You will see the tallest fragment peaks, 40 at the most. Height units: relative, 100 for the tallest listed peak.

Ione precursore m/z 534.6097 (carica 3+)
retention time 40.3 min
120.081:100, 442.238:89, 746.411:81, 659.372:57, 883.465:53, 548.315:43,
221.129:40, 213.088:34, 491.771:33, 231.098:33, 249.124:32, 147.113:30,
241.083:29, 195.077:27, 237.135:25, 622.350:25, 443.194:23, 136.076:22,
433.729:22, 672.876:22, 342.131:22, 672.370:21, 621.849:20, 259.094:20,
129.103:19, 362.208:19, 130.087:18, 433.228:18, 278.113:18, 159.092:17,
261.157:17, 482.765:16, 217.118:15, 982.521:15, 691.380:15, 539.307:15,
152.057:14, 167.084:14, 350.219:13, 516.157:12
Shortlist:
1. EETFLVHSPNTTVK [very strong, 99%]
Calculated monoisotopic mass: 1600.8097 Da; Bonds covered: 8 of 13; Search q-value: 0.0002; From protein: DNA, SC038 (AO090038000016, Q2U3I9); Position in protein: 215-228; Neutral mass: 1600.807 Da; Order not fixed by the main ion series: P9-V13
Matched peaks: imm F at 120.08 | y(1)-H2O+ at 129.10 | y(1)-NH3+ at 130.09 | y(1)+ at 147.11 | int(TF-CO) at 221.13 | a(2)+ at 231.10 | int(VH) at 237.14 | b(2)-H2O+ at 241.08 | int(TF) at 249.12 | b(2)+ at 259.09 | b(3)-H2O+ at 342.13 | int(LVH) at 350.22 | int(TFL) at 362.21 | y(8)-H2O++ at 433.23 | y(8)-NH3++ at 433.73 | y(8)++ at 442.24 | y(9)-H2O++ at 482.77 | y(9)++ at 491.77 | y(10)-H2O++ at 539.31 | y(10)++ at 548.32 | y(11)++ at 621.85 | y(11)++ 13C at 622.35 | y(6)+ at 659.37 | y(12)++ at 672.37 | y(12)++ 13C at 672.88 | y(7)+ at 746.41 | y(8)+ at 883.47 | y(9)+ at 982.52

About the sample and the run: Organisms in this study: Lathyrus oleraceus and Aspergillus oryzae RIB40. Sample conditions: material: aqueous extract of colonized pea; time: 7 days; medium: whole yellow pea (solid-state fermentation). Digestion protease: trypsin. Run on Orbitrap Exploris 480.